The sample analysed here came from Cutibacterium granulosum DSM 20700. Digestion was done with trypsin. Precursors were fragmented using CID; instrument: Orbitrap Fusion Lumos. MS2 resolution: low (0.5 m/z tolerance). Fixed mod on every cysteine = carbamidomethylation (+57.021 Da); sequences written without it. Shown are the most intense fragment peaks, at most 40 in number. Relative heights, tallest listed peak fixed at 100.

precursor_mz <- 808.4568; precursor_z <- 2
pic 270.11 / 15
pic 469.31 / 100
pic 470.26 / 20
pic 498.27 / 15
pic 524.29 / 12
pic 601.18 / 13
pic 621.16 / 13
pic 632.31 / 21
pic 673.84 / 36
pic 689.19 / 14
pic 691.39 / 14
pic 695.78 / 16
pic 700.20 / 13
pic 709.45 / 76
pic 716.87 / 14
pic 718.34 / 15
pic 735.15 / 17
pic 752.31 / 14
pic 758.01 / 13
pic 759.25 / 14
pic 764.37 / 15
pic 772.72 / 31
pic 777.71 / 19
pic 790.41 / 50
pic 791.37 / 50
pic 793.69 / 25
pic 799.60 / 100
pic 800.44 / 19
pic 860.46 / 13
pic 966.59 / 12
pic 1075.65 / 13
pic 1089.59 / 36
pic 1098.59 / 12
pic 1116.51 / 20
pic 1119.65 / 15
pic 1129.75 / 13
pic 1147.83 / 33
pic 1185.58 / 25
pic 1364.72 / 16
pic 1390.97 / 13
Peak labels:
y4 469.31
y4 isotope 470.26
y5 632.31
p-H2O^2+ 799.60
b11-H2O 966.59
y10 1089.59
a12 1119.65
First choice: ILSGGVDSAALYPPKK
Est. probability: 90%
Elemental formula: C74H122N18O22; Matched intensity: 31%; Cleavages seen: 3 of 15; Species: Cutibacterium granulosum; Observed mass: 1614.899 Da; Order not fixed by the main ion series: I1-V6, D7-L11, P13-K16